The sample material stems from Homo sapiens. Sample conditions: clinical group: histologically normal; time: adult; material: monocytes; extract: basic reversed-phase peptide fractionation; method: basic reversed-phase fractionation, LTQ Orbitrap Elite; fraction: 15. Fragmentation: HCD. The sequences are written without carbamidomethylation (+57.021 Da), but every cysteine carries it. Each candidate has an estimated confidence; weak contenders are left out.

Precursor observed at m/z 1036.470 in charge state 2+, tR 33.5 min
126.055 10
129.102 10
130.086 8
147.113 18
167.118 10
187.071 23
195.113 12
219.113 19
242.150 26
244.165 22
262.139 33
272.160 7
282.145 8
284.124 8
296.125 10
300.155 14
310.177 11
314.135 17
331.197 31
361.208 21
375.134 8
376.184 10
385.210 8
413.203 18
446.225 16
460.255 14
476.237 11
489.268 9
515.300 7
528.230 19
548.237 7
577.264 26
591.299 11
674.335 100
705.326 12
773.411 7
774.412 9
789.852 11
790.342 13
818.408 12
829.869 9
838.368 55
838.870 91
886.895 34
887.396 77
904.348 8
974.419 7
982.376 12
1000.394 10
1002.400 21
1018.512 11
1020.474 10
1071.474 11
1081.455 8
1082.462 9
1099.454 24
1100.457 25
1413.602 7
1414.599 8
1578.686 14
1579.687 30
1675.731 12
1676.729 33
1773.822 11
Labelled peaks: y1 = 147.113, y2 = 262.139, y3 = 361.208, y4 = 476.237, y6 = 674.335, y7 = 773.411, y14 = 1578.686, y15 = 1675.731, y15^2 = 838.368, y16^2 = 886.895, b2 = 187.071, b3 = 300.155, y1-H2O = 129.102, y1-NH3 = 130.086, b3-H2O = 282.145, a3 = 272.160, int. PTD-H2O = 296.125, int. PTD = 314.135, int. VPTD = 413.203, int. PTDVD = 528.230, y15^2 isotope = 838.870
Plausible peptides: {"DALPPPCESACTVPTDVDK": "near certain"}
Modified residues: only the fixed ones; Molecular formula: C86H138N22O33S2; Monoisotopic mass: 2070.9238 Da; Protein's organism: Homo sapiens; Measured neutral mass: 2070.925 Da; Order not shown by the fragments: D1-A2, P6-T12, P14-T15